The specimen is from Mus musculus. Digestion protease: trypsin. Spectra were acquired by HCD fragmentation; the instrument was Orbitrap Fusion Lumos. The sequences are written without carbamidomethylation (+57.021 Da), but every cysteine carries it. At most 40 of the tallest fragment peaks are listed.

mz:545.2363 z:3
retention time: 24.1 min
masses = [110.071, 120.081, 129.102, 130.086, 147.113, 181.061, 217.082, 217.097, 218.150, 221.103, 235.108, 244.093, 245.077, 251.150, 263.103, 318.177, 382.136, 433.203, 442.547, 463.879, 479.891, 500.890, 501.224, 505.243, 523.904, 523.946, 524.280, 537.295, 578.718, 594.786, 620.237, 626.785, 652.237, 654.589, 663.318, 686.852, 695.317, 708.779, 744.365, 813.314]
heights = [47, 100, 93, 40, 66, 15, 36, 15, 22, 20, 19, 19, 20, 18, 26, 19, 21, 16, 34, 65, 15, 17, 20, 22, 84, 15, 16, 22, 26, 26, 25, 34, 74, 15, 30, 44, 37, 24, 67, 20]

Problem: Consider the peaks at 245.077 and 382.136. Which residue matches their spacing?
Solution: A difference of 137.059 is observed; it matches histidine (H), residue mass 137.059.

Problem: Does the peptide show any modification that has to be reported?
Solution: Yes. What should be reported: oxidation on M10.

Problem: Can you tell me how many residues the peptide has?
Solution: 13 residues long.

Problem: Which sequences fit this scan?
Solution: DEHNEERDMM(+15.99)LAK
Assignment confidence: 90%
Other contenders: DEHNEERDM(+15.99)MLAK 10%

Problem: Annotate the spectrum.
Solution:
  110.07 H immonium
  129.10 y1-H2O
  130.09 y1-NH3
  147.11 y1
  217.08 a2
  218.15 y2
  245.08 b2
  382.14 b3
  463.88 y11+++
  505.24 y8++
  523.90 parent-CH4SO+++
  578.72 b9++
  594.79 y10-CH4SO++
  626.79 y10++
  652.24 b10++
  663.32 y11-CH4SO++
  695.32 y11++
  708.78 b11++